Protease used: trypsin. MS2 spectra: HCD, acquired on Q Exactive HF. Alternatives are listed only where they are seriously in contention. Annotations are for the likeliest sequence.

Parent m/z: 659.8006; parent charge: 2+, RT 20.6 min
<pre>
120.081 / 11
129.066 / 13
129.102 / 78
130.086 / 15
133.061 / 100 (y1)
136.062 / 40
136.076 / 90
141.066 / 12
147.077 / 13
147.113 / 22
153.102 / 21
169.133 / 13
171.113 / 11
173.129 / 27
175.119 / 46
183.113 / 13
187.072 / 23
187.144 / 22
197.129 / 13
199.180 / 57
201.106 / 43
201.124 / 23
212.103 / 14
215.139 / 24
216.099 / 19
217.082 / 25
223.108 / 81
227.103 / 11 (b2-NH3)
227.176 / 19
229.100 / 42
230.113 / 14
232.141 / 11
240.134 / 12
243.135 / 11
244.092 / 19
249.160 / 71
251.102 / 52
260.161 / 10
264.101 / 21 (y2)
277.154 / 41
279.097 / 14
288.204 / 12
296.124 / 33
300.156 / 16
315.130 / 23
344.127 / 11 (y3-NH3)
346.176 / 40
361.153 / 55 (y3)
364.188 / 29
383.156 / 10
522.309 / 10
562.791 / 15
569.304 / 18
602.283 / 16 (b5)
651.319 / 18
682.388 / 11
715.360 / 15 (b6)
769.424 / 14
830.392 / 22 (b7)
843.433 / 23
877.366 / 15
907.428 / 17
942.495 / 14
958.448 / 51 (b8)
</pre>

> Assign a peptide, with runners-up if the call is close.
1. KDETQLDQPMN, confident, 99%